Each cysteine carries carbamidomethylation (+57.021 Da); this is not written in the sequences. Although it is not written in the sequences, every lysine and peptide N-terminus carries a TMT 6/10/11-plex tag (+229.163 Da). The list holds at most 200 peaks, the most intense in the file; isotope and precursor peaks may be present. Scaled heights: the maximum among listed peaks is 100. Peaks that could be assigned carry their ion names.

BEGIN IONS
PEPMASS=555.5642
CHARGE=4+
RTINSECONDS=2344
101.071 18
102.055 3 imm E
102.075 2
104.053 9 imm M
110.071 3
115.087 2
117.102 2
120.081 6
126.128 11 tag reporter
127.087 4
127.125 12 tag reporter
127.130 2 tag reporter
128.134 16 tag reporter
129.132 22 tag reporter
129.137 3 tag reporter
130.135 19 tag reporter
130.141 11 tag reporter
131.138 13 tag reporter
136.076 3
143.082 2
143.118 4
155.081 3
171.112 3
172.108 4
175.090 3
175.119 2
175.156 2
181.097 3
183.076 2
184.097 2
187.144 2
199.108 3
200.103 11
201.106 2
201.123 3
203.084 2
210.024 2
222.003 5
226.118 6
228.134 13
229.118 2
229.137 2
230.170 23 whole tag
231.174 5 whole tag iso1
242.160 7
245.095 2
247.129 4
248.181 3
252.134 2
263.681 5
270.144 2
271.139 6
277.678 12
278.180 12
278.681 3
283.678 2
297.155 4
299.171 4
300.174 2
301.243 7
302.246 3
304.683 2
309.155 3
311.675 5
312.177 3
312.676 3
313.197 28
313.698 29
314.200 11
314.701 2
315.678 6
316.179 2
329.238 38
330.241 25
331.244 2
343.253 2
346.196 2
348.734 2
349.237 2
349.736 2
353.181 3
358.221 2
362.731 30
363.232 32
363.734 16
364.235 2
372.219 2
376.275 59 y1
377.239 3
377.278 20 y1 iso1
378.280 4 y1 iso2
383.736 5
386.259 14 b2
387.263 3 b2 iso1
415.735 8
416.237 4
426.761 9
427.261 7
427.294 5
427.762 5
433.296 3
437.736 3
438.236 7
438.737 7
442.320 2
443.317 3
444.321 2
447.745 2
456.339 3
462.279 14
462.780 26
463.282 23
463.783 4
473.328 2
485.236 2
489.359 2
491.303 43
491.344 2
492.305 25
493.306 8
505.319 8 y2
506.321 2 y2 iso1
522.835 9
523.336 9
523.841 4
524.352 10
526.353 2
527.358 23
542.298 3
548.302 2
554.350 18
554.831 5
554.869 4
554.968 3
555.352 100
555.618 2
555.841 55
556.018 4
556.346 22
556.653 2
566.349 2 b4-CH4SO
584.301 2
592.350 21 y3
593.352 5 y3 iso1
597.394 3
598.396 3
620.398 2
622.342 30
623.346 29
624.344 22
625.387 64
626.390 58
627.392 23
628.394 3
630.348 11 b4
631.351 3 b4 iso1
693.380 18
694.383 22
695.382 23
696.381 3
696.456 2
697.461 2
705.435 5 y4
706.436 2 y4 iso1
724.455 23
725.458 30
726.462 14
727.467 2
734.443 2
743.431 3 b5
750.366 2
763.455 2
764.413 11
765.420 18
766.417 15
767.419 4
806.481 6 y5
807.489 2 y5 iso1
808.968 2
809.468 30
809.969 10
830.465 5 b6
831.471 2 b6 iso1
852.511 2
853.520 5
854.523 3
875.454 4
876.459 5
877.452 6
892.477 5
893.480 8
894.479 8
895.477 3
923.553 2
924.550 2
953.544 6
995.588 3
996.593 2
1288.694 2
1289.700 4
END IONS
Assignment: GVPM[+15.9949]ISPTATNVTISEK, probability 98%
PTMs: oxidation on M4 | Matched intensity: 18% | Residues whose order the peaks leave open: G1-V2, P3-M4, P7-V12

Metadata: The sample originates from Oceanidesulfovibrio marinus. Sample details: run type: fraction series; strain: CS1; material: cells. Peptides were produced with trypsin as the protease. Measured on Q Exactive Plus (HCD).